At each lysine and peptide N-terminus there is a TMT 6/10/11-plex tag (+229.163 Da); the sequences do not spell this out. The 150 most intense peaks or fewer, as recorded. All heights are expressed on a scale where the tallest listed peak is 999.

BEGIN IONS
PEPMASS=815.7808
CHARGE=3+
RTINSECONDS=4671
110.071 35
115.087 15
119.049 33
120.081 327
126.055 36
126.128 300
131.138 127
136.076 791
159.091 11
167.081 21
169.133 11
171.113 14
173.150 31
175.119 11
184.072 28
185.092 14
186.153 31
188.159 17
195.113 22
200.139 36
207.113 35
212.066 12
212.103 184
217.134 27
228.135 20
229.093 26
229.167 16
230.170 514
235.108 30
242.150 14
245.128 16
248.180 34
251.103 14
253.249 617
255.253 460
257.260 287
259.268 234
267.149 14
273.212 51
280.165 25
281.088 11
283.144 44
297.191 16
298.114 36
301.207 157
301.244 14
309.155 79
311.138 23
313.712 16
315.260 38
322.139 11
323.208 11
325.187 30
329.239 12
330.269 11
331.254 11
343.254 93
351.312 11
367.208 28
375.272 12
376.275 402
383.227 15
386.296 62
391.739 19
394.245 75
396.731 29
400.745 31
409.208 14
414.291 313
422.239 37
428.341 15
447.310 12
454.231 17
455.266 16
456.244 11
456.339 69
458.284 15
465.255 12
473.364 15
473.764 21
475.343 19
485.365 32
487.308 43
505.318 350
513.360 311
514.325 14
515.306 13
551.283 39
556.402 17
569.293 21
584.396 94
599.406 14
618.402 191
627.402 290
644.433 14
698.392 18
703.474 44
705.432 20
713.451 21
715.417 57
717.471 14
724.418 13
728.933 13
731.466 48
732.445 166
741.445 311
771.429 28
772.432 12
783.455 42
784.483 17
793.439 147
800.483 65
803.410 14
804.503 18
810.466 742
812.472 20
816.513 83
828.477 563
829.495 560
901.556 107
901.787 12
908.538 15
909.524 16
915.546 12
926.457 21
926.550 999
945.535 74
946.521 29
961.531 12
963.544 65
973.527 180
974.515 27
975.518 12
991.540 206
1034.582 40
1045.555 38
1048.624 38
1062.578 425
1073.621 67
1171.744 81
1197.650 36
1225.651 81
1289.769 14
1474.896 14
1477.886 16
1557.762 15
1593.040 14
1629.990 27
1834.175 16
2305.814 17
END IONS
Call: AIVNNSYAYFFPPNIEK
Est. probability: 0.99
Mods: only the fixed ones | Formula: C111[13C]8H175N23[15N]2O30 | Monoisotopic mass: 2444.3146 Da | Share of listed intensity explained: 71% | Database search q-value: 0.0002 | Protein: Transmembrane protein (KIW84_076844, A0A9D5A1P8) | Position in protein: 79-95 | Neutral mass: 2444.321 Da
Assignments: {"926.550": "y6", "136.076": "immonium Y", "810.466": "b6-18", "828.477": "b6", "829.495": "y5", "230.170": "tag ion", "1062.578": "b8", "376.275": "y1", "505.318": "y2", "120.081": "immonium F", "414.291": "b2", "513.360": "b3", "741.445": "b5", "126.128": "reporter", "627.402": "b4", "991.540": "b7", "618.402": "y3", "212.103": "int. PN", "973.527": "b7-18", "732.445": "y4", "301.207": "b1", "131.138": "reporter", "1225.651": "b9", "309.155": "int. PPN", "1073.621": "y7", "963.544": "a7", "800.483": "a6", "386.296": "a2", "715.417": "y4-17", "273.212": "a1", "283.144": "int. YF-28", "487.308": "y2-18", "1034.582": "a8", "551.283": "int. PPNIE", "1045.555": "b8-17", "422.239": "int. PPNI", "1197.650": "a9", "200.139": "int. NI-28", "207.113": "int. YA-28", "485.365": "a3", "235.108": "int. YA", "325.187": "int. PNI", "974.515": "b7-17", "217.134": "int. FP-28", "229.093": "int. NN", "311.138": "int. YF", "195.113": "int. PP", "713.451": "a5", "812.472": "y5-17", "228.135": "int. NI", "454.231": "int. PNIE", "455.266": "y6-17^2", "245.128": "int. FP", "909.524": "y6-17", "908.538": "y6-18", "251.103": "int. SY", "599.406": "a4", "724.418": "b5-17", "975.518": "b7-17 13C", "322.139": "int. SYA"}
Likely co-fragmented peptide: LLQFPSVLEK/2 at m/z 816.51, with b2 456.339, b3 584.396, y4 717.471, b4 731.466, y5 804.503, y6 901.556, b6 915.546, y7 1048.624, y9 1289.769

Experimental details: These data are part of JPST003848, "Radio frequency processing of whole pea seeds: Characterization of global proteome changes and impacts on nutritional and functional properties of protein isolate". The origin of the sample is Lathyrus oleraceus subsp. oleraceus. Sample conditions: material: seed protein isolate. Peptides were generated by digestion with trypsin. The instrument used was Q Exactive.